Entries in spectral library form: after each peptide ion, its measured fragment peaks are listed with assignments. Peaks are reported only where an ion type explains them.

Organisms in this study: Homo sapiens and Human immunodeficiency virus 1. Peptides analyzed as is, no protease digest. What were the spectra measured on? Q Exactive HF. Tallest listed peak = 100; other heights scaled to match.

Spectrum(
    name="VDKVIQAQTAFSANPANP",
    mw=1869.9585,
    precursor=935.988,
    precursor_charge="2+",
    masses=[141.102, 169.097, 212.103, 213.087, 230.113, 283.140, 284.124, 301.150, 343.197, 397.183, 398.203, 442.265, 512.246, 555.350, 683.408, 737.383, 754.445, 882.503, 983.551, 1036.578, 1054.587, 1201.656, 1270.675, 1288.688, 1341.716, 1359.726, 1455.759, 1456.747, 1473.768, 1641.857],
    heights=[8.87, 21.01, 18.90, 11.86, 25.12, 100.00, 7.22, 6.74, 6.72, 15.32, 56.40, 14.28, 7.49, 18.79, 14.78, 18.08, 14.89, 16.41, 11.22, 6.22, 17.36, 24.95, 6.89, 6.05, 7.21, 16.09, 11.10, 13.02, 81.45, 18.40],
    ion=["PA-CO internal", "PA internal", "y2-H2O", "y2-NH3", "y2", "y3-H2O", "y3-NH3", "y3", "b3", "NPAN internal", "y4", "b4", "y5", "b5", "b6", "b14++", "b7", "b8", "b9", "b10-H2O", "b10", "b11", "b12-H2O", "b12", "b13-H2O", "b13", "b14-H2O", "b14-NH3", "b14", "b16"]
)
Chance of being right: 99%

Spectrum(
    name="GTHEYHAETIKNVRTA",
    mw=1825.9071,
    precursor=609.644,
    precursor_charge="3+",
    masses=[267.108, 278.124, 296.135, 301.129, 430.172, 446.271, 560.314, 603.972, 688.408, 725.299, 768.340, 796.334, 801.492, 902.540, 925.378, 1008.414, 1026.424, 1031.582, 1102.618, 1239.677, 1402.738, 1513.767, 1531.783, 1650.827, 1668.841, 1826.911],
    heights=[1.93, 1.70, 3.45, 2.36, 1.59, 2.11, 16.96, 2.66, 21.02, 4.58, 1.83, 5.01, 4.71, 14.37, 8.31, 7.72, 7.74, 6.60, 11.92, 11.17, 23.63, 7.57, 22.39, 5.47, 60.35, 100.00],
    ion=["HE internal", "b3-H2O", "b3", "YH internal", "HEY internal", "y4", "y5", "precursor-NH3+++", "y6", "b6", "a7", "b7", "y7", "y8", "b8", "b9-H2O", "b9", "y9", "y10", "y11", "y12", "y13-H2O", "y13", "y14-H2O", "y14", "precursor"]
)
Chance of being right: 99%

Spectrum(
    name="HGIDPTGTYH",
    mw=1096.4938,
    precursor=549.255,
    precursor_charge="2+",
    masses=[156.076, 195.087, 290.160, 308.171, 319.139, 423.197, 657.298, 675.308, 779.366, 790.334, 903.419, 914.434, 924.419, 942.429, 960.439, 1097.497],
    heights=[25.93, 13.13, 4.91, 6.09, 8.34, 30.05, 4.13, 32.03, 7.14, 6.66, 5.88, 4.66, 8.70, 19.86, 18.15, 100.00],
    ion=["y1", "b2", "b3-H2O", "b3", "y2", "b4", "y6-H2O", "y6", "b8", "y7", "y8", "a9", "b9-H2O", "b9", "y9", "precursor"]
)
Chance of being right: 99%